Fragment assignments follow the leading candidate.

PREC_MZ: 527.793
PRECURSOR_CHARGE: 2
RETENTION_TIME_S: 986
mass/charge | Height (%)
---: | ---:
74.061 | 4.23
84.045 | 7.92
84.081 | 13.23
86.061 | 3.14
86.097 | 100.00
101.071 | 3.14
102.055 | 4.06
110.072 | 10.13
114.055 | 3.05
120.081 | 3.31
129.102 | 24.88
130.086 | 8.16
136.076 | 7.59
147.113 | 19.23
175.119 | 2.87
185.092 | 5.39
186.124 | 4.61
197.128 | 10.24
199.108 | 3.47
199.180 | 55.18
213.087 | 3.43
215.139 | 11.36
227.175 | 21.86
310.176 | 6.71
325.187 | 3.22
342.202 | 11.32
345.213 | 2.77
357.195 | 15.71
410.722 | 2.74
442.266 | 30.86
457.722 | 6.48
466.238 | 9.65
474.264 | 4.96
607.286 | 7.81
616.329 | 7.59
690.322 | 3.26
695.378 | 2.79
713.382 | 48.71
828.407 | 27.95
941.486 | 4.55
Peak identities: 147.113 = y1 | 345.213 = y3 | 442.266 = y4 | 616.329 = y6 | 713.382 = y7 | 357.195 = y7 2+ | 828.407 = y8 | 941.486 = y9 | 227.175 = b2 | 342.202 = b3 | 129.102 = y1-H2O | 130.086 = y1-NH3 | 695.378 = y7-H2O | 199.180 = a2 | 185.092 = internal PS | 199.108 = internal PT | 213.087 = internal DP | 74.061 = immonium T | 84.081 = immonium K-NH3 | 86.097 = immonium L/I
Ranked matches:
1) LLDPSSPPTK - 99%
Mods: none
Share of listed intensity explained: 78%
Bonds covered: 7 of 9
Protein match: Ragulator complex protein LAMTOR1 (LAMTOR1, Q6IAA8)
Protein positions: 22-31
Observed mass: 1053.571 Da
Stretches of unproven order: P8-T9

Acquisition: Species sampled: Homo sapiens. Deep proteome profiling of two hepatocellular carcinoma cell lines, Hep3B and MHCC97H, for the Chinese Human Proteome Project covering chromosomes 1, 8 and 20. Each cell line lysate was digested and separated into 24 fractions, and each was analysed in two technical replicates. Recorded for this sample: run type: fraction series; strain: Hep3B; material: cells; health: hepatocellular carcinoma; method: Q Exactive, data-dependent LC-MS/MS; fraction: fraction 3. For these spectra the fragmentation method was HCD.